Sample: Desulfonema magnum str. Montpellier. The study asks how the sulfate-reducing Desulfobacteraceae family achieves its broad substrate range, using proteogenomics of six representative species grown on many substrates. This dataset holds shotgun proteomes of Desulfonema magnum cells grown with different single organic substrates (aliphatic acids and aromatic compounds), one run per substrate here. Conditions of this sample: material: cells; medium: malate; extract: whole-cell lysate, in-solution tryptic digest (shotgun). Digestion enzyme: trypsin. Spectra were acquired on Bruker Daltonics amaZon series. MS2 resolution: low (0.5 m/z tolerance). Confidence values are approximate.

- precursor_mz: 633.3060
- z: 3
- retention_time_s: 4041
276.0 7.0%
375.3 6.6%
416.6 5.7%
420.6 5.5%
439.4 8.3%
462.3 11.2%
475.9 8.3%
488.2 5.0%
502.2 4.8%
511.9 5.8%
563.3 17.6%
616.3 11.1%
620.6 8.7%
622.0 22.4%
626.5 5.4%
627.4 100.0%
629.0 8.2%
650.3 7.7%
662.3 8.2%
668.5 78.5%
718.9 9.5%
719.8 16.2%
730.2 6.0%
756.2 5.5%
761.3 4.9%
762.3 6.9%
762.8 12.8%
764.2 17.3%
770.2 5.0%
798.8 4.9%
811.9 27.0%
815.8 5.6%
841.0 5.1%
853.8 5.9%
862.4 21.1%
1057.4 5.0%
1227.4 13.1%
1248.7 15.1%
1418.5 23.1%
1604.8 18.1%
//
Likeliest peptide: NHVDAINITDNQTSVTR [almost certain]
Modifications: none | Elemental formula: C77H128N26O30 | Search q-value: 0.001 | Source protein: Methylenetetrahydrofolate reductase (dnm_033650, A0A975BKY2) | Species: Desulfonema magnum | Neutral mass: 1896.896 Da | Order taken from the database: N1-I6, T9-Q12
Ion assignments: 627.4 precursor-H2O+++, 668.5 b12++, 811.9 b15++, 1418.5 b13-H2O+, 862.4 b16++, 1604.8 b15-H2O+, 563.3 y5+, 764.2 b7+, 1248.7 y11+, 762.8 b14++, 462.3 y4+, 718.9 b13++, 439.4 b8++, 650.3 b6+, 276.0 y2+, 375.3 y3+, 502.2 y9-H2O++